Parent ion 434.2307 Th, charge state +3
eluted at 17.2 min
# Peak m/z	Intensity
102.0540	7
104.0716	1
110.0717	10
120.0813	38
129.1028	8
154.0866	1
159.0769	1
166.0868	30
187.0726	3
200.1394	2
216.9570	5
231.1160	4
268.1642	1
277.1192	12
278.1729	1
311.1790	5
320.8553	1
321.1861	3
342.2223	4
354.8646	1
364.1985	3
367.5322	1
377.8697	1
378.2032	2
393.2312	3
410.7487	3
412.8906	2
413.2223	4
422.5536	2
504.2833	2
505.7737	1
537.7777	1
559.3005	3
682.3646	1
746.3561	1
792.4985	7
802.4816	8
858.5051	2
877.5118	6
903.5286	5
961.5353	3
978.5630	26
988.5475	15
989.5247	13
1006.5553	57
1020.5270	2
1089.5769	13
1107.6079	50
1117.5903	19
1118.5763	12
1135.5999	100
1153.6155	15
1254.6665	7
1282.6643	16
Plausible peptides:
  RLREKHGEEF: 0.99
Molecular formula: C56H89N19O17
Theoretical neutral mass: 1299.6684 Da
Explained intensity: 77%
Bonds covered: 6 of 9
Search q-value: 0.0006
Protein match: Pre-mRNA-splicing factor SYF2 (SYF2, O95926)
Matched peaks:
166.0868 → y1 +F
746.3561 → y6
278.1729 → b4^2
342.2223 → b5^2 +K
410.7487 → b6^2 +H
877.5118 → b7 +G
1006.5553 → b8 +E
1135.5999 → b9 +E
277.1192 → y2-H2O
802.4816 → b6-H2O
988.5475 → b8-H2O
989.5247 → b8-NH3
1117.5903 → b9-H2O
1118.5763 → b9-NH3
559.3005 → b9-H2O^2
978.5630 → a8
1107.6079 → a9
159.0769 → int(GE-CO)
187.0726 → int(GE)
102.0540 → Imm-E
110.0717 → Imm-H
120.0813 → Imm-F

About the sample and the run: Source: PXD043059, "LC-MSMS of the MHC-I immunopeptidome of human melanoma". Sample from Homo sapiens. The study maps the MHC class I immunopeptidome of human melanoma to identify tumor antigens for immunotherapy. HLA class I-bound peptides were immunopurified and sequenced by LC-MS/MS, and the peptides were identified against sample-specific databases built from RNA-sequencing. The deposited runs come from several melanoma samples (cell lines or tumor tissues), each injected once or twice, with no treatment groups. Conditions of this sample: extract: MHC class I immunoprecipitated peptides. Prep note: protease digestion skipped. Mass spectrometer: orbitrap.